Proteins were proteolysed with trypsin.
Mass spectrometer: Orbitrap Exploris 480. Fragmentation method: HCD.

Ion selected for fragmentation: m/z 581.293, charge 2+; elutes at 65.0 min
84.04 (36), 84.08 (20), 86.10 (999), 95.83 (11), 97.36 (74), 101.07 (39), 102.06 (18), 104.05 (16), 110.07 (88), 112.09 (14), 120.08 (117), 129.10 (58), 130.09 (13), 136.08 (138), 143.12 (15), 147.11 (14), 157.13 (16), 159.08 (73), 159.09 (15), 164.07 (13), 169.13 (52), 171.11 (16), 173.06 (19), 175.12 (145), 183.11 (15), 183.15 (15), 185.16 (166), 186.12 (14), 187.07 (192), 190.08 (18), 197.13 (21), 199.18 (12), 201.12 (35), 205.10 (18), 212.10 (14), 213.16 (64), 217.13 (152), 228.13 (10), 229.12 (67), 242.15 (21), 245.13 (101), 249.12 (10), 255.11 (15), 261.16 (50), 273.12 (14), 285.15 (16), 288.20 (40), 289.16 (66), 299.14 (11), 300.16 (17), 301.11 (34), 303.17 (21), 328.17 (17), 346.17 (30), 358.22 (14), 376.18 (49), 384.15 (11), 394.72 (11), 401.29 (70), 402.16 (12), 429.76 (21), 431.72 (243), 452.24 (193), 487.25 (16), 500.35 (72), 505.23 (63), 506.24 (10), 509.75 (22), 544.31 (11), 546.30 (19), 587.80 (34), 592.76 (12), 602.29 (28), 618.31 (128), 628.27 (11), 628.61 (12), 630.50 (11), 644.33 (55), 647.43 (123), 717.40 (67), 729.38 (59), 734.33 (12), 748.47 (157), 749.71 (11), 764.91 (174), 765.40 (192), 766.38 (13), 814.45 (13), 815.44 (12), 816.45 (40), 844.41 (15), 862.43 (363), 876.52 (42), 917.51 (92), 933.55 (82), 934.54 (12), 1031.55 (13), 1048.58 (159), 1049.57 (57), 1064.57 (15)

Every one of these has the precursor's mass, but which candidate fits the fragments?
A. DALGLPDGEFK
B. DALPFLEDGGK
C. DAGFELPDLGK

Result: B, DALPFLEDGGK. b and y ions with a match: 5 for A, 9 for B and 2 for C.

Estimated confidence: 99%
Peaks accounted for: y1 = 147.11, y3 = 261.16, y4 = 376.18, y5 = 505.23, y6 = 618.31, y8 = 862.43, y8++ = 431.72, b2 = 187.07, b3 = 300.16, y1-H2O = 129.10, y1-NH3 = 130.09, y2-H2O = 186.12, a2 = 159.08, internal-LPF = 358.22, immonium E-H2O = 84.04, immonium K-NH3 = 84.08, immonium L/I = 86.10, immonium E = 102.06, immonium F = 120.08